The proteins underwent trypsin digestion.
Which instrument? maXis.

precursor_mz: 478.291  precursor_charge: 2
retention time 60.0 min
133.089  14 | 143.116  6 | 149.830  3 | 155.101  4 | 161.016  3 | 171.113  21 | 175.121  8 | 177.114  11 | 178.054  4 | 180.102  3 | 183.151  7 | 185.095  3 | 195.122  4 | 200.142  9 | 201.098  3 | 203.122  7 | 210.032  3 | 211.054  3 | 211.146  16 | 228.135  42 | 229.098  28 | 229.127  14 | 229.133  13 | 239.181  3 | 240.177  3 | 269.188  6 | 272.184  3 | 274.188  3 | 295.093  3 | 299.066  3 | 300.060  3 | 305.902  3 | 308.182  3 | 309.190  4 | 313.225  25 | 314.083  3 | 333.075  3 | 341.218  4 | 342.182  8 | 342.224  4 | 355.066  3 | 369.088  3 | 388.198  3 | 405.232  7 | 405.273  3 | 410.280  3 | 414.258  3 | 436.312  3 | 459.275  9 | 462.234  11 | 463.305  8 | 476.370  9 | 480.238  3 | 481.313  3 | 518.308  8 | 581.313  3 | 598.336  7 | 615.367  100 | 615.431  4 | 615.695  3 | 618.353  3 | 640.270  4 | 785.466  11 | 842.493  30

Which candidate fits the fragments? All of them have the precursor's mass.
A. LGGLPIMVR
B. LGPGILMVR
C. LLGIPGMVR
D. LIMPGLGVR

Which one? A, LGGLPIMVR. b and y ion matches: 11 for A, 7 for B, 4 for C and 3 for D.

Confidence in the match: 0.99
Matched peaks:
143.116	a2
171.113	b2
175.121	y1
183.151	int LP-CO
200.142	a3
211.146	int LP
228.135	b3
274.188	y2
308.182	y5++
313.225	a4
341.218	b4
342.182	int PIM
388.198	y3-NH3
405.232	y3
518.308	y4
598.336	y5-NH3
615.367	y5
785.466	y7
842.493	y8